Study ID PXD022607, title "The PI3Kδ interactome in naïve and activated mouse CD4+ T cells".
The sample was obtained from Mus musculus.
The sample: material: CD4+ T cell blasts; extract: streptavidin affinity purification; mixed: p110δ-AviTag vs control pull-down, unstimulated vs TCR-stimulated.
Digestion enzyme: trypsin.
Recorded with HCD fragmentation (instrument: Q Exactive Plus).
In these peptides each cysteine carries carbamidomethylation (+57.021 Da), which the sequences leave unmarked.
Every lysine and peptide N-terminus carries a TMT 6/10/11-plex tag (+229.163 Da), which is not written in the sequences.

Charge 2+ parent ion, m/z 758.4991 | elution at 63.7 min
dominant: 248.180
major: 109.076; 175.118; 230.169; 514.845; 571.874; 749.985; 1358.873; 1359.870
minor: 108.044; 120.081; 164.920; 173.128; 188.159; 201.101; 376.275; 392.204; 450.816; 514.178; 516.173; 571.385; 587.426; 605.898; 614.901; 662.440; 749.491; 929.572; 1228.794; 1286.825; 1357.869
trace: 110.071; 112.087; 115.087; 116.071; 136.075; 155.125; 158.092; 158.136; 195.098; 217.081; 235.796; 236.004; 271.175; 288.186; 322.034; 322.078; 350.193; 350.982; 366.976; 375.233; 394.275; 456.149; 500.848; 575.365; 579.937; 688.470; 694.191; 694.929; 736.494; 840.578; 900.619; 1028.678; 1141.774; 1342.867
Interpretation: KTVLQLSLR
Match probability: 99%
Runners-up: none
Modified residues: only the fixed ones
Molecular formula: C63[13C]8H128N16[15N]2O17
Calculated monoisotopic mass: 1514.9914 Da
Mass error: -5.1 ppm
Explained intensity: 36%
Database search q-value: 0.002
Source protein: Serine/threonine-protein kinase VRK1 (Vrk1, Q80X41)
Position in protein: 152-160
Organism: Mus musculus
Precursor neutral mass: 1514.984 Da
Order taken from the database: V3-L4
Fragment matches:
cleaved tag 230.17
y1 175.12
b5^2 514.85
prec-17^2 749.99
b7^2 614.90
b6^2 571.39
b8-18^2 662.44
prec-18^2 749.49
b7-18^2 605.90
b1 587.43
b7 1228.79
y8 929.57
b4^2 450.82
b2 688.47
y1-17 158.09
b6 1141.77
immonium R-17 112.09
b5 1028.68
y2-17 271.18
b4 900.62
y3 375.23